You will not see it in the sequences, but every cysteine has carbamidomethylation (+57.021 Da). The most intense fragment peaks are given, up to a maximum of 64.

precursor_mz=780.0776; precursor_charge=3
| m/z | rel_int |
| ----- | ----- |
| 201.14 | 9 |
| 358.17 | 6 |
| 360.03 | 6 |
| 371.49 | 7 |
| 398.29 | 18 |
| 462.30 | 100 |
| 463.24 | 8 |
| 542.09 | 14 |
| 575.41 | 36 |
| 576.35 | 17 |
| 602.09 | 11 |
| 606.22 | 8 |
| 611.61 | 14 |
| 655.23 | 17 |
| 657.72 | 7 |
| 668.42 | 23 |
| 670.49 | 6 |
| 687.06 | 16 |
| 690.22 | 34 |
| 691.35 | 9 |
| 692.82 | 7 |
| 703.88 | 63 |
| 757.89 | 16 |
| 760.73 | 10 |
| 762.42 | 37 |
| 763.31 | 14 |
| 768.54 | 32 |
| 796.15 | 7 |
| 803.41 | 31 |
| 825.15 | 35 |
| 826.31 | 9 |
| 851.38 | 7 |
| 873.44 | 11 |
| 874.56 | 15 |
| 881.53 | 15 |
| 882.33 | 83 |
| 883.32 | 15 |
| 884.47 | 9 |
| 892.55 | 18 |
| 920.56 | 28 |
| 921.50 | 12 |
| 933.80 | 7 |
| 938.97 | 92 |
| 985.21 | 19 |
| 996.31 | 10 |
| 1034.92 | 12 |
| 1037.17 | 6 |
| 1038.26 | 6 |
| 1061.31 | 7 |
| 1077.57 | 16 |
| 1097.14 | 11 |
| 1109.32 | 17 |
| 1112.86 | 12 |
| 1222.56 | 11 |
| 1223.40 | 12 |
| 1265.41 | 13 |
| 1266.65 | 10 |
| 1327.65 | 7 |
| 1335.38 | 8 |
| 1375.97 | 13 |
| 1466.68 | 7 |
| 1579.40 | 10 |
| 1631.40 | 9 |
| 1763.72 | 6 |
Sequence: ALNAEGPDIDIILAEIDLPM[+15.9949]AK, 98%
Mods: oxidation on M20
Molecular formula: C103H172N24O35S
Precursor mass error: -1.2 ppm
Intensity explained: 60%
Termini: one end was not made by the enzyme
Residues whose order the peaks leave open: A1-L2, N3-A4, G6-I9, P19-M20, A21-K22
Matched peaks: y2-NH3 = 201.14, y4 = 462.30, y4 M+1 = 463.24, y5 = 575.41, y5 M+1 = 576.35, b13++ = 668.42, y6 = 690.22, y6 M+1 = 691.35, b14++ = 703.88, b15++ or b8 = 768.54, y7 = 803.41, b16++ = 825.15, b17-H2O++ = 873.44, b9 = 881.53, b17++ = 882.33, y17++ = 920.56, b18++ = 938.97, y18++ = 985.21, b10 = 996.31, b20++ = 1061.31, y20++ = 1077.57, b12 = 1222.56, b17 = 1763.72

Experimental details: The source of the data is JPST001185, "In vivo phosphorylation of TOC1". Species sampled: Arabidopsis thaliana. Recorded for this sample: material: leaf; extract: anti-Myc immunoprecipitate, SDS-PAGE gel band. Cleaved with trypsin. MS/MS on LTQ Orbitrap, fragmentation by CID. Fragment tolerance: 0.5 m/z.